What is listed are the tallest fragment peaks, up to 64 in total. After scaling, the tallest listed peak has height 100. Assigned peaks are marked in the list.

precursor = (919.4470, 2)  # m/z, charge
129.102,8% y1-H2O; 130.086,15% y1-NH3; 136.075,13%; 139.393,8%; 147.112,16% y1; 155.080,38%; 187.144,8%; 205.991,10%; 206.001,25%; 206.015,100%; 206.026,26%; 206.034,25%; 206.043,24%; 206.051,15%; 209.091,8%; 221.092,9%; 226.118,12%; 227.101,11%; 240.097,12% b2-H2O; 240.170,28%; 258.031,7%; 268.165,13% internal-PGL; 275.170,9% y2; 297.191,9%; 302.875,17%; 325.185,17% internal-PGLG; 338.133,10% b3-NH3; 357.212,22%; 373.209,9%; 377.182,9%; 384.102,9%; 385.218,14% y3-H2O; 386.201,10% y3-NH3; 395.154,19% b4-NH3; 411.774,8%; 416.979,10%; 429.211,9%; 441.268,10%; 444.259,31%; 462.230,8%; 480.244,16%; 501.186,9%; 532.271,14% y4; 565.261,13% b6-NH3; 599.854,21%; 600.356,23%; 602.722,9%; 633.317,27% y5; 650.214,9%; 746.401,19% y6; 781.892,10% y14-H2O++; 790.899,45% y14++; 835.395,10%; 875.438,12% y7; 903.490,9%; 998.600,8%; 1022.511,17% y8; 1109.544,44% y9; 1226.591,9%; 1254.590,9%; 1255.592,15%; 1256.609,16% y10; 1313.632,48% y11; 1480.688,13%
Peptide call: QEPGLGFSFELTEQQK - 0.99
Modified residues: none
Theoretical neutral mass: 1836.8894 Da
Mass error: -5.4 ppm
Backbone bonds with an ion: 11 of 15
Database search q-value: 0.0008
Taxon: Mus musculus
Neutral mass: 1836.879 Da

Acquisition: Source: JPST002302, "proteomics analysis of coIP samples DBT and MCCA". Organism(s): Mus musculus. The sample: genotype: wild type; treatment: anti-DBT antibody pull-down. Proteins were digested with trypsin. Spectra were recorded on Q Exactive using HCD fragmentation.